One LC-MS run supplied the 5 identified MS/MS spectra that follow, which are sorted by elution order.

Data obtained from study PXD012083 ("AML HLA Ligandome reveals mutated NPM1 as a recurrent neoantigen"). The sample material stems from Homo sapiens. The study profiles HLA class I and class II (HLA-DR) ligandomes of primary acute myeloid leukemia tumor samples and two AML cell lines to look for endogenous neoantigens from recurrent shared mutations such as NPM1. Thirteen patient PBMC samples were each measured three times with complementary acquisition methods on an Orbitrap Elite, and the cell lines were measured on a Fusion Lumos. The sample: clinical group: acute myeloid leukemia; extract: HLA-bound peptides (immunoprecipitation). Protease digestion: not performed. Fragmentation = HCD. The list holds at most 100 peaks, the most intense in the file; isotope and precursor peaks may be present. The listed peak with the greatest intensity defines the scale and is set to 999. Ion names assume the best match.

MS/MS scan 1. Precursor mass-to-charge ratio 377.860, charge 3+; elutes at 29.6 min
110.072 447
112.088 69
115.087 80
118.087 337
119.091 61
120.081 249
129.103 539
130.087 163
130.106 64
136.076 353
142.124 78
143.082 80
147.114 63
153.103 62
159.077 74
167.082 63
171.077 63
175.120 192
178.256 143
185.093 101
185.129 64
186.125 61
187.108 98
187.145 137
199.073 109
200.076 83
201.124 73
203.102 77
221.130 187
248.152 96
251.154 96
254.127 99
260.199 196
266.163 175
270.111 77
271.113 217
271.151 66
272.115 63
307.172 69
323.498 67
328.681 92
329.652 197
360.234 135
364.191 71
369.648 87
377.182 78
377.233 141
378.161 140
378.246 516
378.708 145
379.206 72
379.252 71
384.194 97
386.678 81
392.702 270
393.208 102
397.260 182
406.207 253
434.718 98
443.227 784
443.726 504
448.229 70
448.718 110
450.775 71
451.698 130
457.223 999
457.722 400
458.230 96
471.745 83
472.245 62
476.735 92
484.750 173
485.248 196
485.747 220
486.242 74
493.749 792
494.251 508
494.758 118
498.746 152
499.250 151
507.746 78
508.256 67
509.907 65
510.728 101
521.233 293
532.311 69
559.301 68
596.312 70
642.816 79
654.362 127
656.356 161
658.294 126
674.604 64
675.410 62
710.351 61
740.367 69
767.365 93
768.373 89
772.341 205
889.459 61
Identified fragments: 112.088 -> imm. R-NH3, 118.087 -> y1+, 119.091 -> y1+ 13C, 201.124 -> y2-H2O+, 254.127 -> b2-NH3+, 271.151 -> b2+, 307.172 -> b4++, 364.191 -> b5++, 392.702 -> b6++, 498.746 -> b8-H2O++, 499.250 -> b8-H2O++ 13C, 507.746 -> b8++, 710.351 -> b5-NH3+, 767.365 -> b6-NH3+, 768.373 -> b6-NH3+ 13C
Top candidate: NRWRNGETV 98%
Chemical formula: C47H74N18O15; Theoretical neutral mass: 1130.5581 Da; Taxon: Homo sapiens; Observed mass: 1130.558 Da

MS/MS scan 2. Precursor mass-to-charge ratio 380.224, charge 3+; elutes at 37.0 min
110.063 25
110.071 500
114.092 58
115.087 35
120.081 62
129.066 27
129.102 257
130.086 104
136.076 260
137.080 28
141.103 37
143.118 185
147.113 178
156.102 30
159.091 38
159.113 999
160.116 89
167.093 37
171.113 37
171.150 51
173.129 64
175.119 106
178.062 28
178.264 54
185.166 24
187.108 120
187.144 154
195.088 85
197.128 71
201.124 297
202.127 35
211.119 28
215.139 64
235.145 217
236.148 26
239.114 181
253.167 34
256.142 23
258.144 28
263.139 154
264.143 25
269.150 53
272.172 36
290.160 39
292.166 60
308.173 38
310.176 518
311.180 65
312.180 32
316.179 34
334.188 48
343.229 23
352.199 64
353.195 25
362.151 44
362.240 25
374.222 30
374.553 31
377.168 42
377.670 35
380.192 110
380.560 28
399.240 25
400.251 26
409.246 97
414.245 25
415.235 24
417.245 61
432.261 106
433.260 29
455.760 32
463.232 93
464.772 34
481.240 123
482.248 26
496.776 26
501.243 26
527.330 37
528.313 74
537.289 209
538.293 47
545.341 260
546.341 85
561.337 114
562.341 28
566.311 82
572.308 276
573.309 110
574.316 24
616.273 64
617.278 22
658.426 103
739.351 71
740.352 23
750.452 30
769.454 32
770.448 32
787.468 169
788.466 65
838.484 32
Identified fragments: 110.071 -> imm. H, 129.102 -> y1-H2O+, 130.086 -> y1-NH3+, 147.113 -> y1+, 211.119 -> a2+, 239.114 -> b2+, 258.144 -> y2-H2O+, 334.188 -> b3-H2O+, 352.199 -> b3+, 374.222 -> precursor-H2O+++, 374.553 -> precursor-NH3+++, 414.245 -> y3-H2O+, 415.235 -> y3-NH3+, 432.261 -> y3+, 433.260 -> y3+ 13C, 463.232 -> b4-H2O+, 481.240 -> b4+, 482.248 -> b4+ 13C, 496.776 -> b8++, 527.330 -> y4-H2O+, 528.313 -> y4-NH3+, 545.341 -> y4+, 546.341 -> y4+ 13C, 658.426 -> y5+, 769.454 -> y6-H2O+, 770.448 -> y6-NH3+, 787.468 -> y6+, 788.466 -> y6+ 13C
Top candidate: HTIEILREK 99%
Chemical formula: C50H87N15O15; Theoretical neutral mass: 1137.6506 Da; Taxon: Homo sapiens; Observed mass: 1137.650 Da

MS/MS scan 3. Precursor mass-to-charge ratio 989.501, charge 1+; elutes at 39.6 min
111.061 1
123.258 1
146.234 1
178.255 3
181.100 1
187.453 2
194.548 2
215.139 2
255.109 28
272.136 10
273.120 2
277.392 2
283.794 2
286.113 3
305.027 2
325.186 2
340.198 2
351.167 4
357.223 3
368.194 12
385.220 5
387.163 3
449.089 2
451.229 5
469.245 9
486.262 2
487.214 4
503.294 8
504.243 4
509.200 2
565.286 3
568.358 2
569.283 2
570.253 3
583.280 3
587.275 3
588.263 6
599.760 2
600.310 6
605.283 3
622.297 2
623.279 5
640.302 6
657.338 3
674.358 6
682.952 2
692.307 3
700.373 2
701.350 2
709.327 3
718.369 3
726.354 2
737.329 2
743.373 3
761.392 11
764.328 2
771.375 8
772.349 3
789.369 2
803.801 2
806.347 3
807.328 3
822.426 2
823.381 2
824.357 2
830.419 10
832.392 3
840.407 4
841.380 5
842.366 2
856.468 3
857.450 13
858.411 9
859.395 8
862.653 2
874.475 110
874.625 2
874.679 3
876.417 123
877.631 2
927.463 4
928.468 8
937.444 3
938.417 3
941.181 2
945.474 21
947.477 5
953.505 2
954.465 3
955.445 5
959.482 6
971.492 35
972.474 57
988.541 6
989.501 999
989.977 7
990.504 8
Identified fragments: 215.139 -> internal-LT, 255.109 -> internal-TNG-H2O, 272.136 -> b2+, 273.120 -> internal-TNG, 286.113 -> internal-NGN, 357.223 -> a3+, 385.220 -> b3+, 387.163 -> internal-TNGN, 469.245 -> b4-NH3+, 486.262 -> b4+, 487.214 -> y5-NH3+, 504.243 -> y5+, 583.280 -> b5-NH3+, 587.275 -> y6-H2O+, 588.263 -> y6-NH3+, 600.310 -> b5+, 605.283 -> y6+, 640.302 -> b6-NH3+, 657.338 -> b6+, 700.373 -> y7-H2O+, 701.350 -> y7-NH3+, 718.369 -> y7+, 771.375 -> b7+, 840.407 -> b8-H2O+, 841.380 -> b8-NH3+, 856.468 -> y8-H2O+, 857.450 -> y8-NH3+, 858.411 -> b8+, 874.475 -> y8+, 971.492 -> precursor-H2O+, 972.474 -> precursor-NH3+, 989.501 -> precursor+, 990.504 -> precursor+ 13C
Top candidate: DRLTNGNSL 99%
Chemical formula: C39H68N14O16; Theoretical neutral mass: 988.4938 Da; Observed mass: 988.494 Da

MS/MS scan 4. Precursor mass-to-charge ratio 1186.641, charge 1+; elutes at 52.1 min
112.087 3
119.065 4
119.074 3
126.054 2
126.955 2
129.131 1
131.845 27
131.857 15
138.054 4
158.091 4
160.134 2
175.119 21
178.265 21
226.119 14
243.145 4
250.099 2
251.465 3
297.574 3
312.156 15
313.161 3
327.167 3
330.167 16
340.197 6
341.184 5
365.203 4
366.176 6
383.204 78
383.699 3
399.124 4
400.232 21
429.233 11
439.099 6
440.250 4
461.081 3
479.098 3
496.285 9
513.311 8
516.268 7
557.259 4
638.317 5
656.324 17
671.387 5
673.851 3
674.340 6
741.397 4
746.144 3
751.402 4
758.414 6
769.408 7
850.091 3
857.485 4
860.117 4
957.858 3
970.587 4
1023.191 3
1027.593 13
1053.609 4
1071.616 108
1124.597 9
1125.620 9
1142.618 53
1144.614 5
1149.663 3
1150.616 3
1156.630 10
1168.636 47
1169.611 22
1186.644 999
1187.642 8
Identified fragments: 112.087 -> imm. R-NH3, 175.119 -> y1+, 226.119 -> internal-PQ, 330.167 -> b3+, 400.232 -> y3+, 429.233 -> b4+, 440.250 -> internal-TLPQ, 513.311 -> y4+, 516.268 -> b5+, 656.324 -> b7-H2O+, 671.387 -> y6+, 674.340 -> b7+, 741.397 -> y7-NH3+, 758.414 -> y7+, 769.408 -> b8-H2O+, 857.485 -> y8+, 970.587 -> y9+, 1053.609 -> y10-H2O+, 1071.616 -> y10+, 1168.636 -> precursor-H2O+, 1169.611 -> precursor-NH3+, 1186.644 -> precursor+, 1187.642 -> precursor+ 13C
Top candidate: DTIVSGTLPQR 99%
Chemical formula: C50H87N15O18; Theoretical neutral mass: 1185.6354 Da; Taxon: Homo sapiens; Observed mass: 1185.634 Da

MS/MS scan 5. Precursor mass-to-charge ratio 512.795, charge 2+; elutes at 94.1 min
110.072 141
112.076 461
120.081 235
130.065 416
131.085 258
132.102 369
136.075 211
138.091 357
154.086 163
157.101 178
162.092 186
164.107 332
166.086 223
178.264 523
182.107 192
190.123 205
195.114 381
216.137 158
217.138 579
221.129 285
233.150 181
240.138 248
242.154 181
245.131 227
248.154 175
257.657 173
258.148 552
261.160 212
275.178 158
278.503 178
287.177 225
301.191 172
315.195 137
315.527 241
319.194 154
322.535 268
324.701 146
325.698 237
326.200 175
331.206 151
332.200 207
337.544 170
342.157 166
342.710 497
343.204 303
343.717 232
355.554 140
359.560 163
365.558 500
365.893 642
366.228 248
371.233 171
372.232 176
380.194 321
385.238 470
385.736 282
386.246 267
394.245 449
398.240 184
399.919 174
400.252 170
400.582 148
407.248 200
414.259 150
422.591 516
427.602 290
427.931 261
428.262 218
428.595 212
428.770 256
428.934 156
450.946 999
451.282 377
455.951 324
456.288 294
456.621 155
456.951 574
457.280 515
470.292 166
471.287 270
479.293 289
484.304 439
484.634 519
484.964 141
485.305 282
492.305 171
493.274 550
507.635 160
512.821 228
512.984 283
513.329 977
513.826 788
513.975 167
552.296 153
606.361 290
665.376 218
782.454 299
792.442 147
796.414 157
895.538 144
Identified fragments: 110.072 -> imm. H, 132.102 -> y1+, 233.150 -> y2+, 380.194 -> b3+, 493.274 -> b4+, 606.361 -> b5+, 782.454 -> y6+, 792.442 -> b6+
Top candidate: LEHIIWTL 90%
Chemical formula: C50H77N11O12; Theoretical neutral mass: 1023.5753 Da; Taxon: Homo sapiens; Observed mass: 1023.575 Da